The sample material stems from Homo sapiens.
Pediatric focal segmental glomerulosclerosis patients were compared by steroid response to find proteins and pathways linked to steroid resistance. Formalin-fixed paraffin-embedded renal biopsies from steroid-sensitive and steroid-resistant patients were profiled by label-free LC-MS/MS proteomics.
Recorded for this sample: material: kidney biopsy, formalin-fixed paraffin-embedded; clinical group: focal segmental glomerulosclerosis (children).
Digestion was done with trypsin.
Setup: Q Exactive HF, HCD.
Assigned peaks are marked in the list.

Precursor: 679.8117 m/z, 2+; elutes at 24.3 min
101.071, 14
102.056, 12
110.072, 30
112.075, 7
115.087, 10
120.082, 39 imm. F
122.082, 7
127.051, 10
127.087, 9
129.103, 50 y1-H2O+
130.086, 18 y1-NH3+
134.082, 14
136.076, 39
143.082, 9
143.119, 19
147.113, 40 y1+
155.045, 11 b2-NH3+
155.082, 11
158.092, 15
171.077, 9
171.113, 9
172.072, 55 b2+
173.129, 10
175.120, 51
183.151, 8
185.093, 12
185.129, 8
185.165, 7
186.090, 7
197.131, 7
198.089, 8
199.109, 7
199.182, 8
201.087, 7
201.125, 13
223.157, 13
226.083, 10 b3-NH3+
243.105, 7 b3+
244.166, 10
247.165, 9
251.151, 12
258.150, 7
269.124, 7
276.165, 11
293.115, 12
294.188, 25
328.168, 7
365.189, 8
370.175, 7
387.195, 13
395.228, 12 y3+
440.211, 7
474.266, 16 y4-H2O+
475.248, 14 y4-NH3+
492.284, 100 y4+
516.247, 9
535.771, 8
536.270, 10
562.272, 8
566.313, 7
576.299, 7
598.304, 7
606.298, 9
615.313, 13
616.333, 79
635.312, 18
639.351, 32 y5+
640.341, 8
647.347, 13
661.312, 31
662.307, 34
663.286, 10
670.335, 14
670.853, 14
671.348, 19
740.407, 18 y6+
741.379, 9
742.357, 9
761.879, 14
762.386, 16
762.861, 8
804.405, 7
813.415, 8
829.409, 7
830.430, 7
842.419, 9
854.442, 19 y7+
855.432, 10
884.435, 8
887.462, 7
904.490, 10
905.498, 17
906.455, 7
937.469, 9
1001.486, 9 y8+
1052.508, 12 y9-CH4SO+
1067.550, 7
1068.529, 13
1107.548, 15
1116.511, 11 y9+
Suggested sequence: GNADM[+15.9949]NTFPTFK (prob. 0.99)
Precursor error: +8.5 ppm
Observed mass: 1357.609 Da
Peptide ends: one end was not made by the enzyme
Order taken from the database: G1-N2, T10-F11